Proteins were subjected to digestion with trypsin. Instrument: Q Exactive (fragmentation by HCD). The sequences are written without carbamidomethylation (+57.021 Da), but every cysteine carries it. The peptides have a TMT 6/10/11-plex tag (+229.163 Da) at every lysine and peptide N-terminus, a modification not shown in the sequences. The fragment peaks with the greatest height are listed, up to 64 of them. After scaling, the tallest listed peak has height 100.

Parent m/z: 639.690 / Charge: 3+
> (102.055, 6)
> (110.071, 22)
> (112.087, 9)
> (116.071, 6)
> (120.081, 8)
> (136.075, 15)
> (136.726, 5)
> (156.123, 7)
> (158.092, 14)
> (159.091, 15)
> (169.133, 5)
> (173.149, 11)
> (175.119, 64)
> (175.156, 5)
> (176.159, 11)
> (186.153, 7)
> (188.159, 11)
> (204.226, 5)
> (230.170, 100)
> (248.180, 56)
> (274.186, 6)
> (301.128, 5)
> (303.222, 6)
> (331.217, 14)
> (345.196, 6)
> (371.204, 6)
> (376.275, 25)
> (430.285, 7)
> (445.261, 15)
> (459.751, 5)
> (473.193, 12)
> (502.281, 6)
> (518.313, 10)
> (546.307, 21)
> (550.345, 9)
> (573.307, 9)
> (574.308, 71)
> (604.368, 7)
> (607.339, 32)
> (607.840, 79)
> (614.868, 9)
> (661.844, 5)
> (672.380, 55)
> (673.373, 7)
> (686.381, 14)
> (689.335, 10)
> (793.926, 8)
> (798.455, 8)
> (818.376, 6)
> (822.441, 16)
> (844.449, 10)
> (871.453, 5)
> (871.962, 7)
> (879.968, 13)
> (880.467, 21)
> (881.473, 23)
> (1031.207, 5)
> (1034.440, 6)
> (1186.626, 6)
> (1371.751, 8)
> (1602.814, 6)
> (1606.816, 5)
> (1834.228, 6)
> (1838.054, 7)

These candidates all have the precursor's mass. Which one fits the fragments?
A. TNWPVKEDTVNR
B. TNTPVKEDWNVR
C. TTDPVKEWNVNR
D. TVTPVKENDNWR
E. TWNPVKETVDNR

Final answer: B, TNTPVKEDWNVR. Matching b and y ions: 5 for A, 15 for B, 5 for C, 5 for D and 4 for E.

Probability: 0.99
Explained peaks: 175.119: y1 | 274.186: y2 | 574.308: y4 | 689.335: y5 | 818.376: y6 | 1371.751: y9 | 686.381: y9++ | 793.926: y11++ | 331.217: b1 | 445.261: b2 | 546.307: b3 | 550.345: b6++ | 614.868: b7++ | 672.380: b8++ | 822.441: b10++ | 158.092: y1-NH3 | 371.204: y3-NH3 | 303.222: a1 | 518.313: a3 | 798.455: int(PVKED) | 102.055: immonium E | 112.087: immonium R-NH3 | 159.091: immonium W | 230.170: tag ion